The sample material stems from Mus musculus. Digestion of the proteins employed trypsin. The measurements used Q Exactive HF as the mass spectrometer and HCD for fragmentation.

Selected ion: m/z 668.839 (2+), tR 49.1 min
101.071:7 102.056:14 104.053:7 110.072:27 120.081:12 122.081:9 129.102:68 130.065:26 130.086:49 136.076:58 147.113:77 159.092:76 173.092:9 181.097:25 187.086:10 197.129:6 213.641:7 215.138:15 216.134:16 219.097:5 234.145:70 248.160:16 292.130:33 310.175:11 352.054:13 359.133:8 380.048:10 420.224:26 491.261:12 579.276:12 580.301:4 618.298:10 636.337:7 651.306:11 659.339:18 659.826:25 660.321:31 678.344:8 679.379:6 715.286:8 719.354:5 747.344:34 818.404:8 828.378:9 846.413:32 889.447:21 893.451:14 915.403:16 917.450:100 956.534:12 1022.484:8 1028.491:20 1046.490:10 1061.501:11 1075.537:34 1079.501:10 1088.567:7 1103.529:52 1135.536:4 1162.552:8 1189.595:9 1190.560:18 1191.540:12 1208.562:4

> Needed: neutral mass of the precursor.
That works out to 1335.663 Da: (m/z − 1.00728) × 2.

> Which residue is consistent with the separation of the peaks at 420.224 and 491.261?
Delta = 71.037; match: alanine (A) (residue mass 71.037).

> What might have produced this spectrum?
ANRFEEVAWSK (near certain, 99%)

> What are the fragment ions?
imm E	102.056
imm F	120.081
y1-18	129.102
y1-17	130.086
y1	147.113
imm W	159.092
y2-18	216.134
y2	234.145
y3	420.224
y4	491.261
b5	618.298
precursor-18^2	659.826
precursor-17^2	660.321
b6	747.344
b7	846.413
b8	917.450
a9	1075.537
b9	1103.529
b10	1190.560

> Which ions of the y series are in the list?
y1, y2, y3 and y4.

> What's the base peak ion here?
The ion at m/z 917.450 is b8, corresponding to the first 8 residues (ANRFEEVA), charge 1+.

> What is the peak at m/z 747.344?
The peak at m/z 747.344 is b6: the first 6 residues (ANRFEE), charge 1+.